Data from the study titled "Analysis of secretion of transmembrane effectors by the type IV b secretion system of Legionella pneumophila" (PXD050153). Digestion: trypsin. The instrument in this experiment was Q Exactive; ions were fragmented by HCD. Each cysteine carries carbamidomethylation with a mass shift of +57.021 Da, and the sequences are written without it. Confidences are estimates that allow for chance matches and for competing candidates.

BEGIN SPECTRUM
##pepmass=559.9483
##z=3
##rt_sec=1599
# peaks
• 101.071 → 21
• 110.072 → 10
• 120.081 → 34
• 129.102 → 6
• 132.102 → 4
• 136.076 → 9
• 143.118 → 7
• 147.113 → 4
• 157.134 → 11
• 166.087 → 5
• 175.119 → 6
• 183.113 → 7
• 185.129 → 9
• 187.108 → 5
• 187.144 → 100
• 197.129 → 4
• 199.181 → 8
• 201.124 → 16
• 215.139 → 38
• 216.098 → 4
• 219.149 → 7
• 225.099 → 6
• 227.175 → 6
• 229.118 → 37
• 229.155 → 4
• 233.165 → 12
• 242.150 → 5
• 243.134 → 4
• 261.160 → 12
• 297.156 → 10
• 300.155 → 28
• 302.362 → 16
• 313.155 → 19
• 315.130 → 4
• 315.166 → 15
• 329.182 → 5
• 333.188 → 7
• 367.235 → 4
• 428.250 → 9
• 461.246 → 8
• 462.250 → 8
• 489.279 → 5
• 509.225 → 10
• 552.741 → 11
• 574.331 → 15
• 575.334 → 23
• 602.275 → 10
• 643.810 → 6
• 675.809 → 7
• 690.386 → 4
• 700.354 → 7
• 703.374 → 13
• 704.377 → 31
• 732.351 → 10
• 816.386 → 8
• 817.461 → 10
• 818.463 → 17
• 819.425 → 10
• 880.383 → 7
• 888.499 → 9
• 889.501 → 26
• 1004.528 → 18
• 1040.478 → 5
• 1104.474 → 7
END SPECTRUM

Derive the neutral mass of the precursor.
Taking the proton mass 1.00728 off the m/z and then multiplying by 3 gives 1676.823 Da.

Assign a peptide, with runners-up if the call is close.
TLLFVSHDM[Oxidation]ETVNR
Confidence in the match: firm

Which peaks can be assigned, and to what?
175.12 y1 | 489.28 y4 | 880.38 y7 | 509.23 y8^2 | 1104.47 y9 | 552.74 y9^2 | 602.28 y10^2 | 675.81 y11^2 | 732.35 y12^2 | 215.14 b2 | 816.39 y7-CH4SO | 1040.48 y9-CH4SO | 643.81 y11-CH4SO^2 | 700.35 y12-CH4SO^2 | 197.13 b2-H2O | 187.14 a2 | 297.16 internal TVN-H2O | 315.17 internal TVN | 110.07 imm. H | 120.08 imm. F

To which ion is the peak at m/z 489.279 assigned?
Peak m/z 489.279 -> y4: the last 4 residues (TVNR), charge 1+.

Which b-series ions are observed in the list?
b2.

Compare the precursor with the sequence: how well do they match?
Since the calculated m/z is 559.9470, the error works out to +2.3 ppm.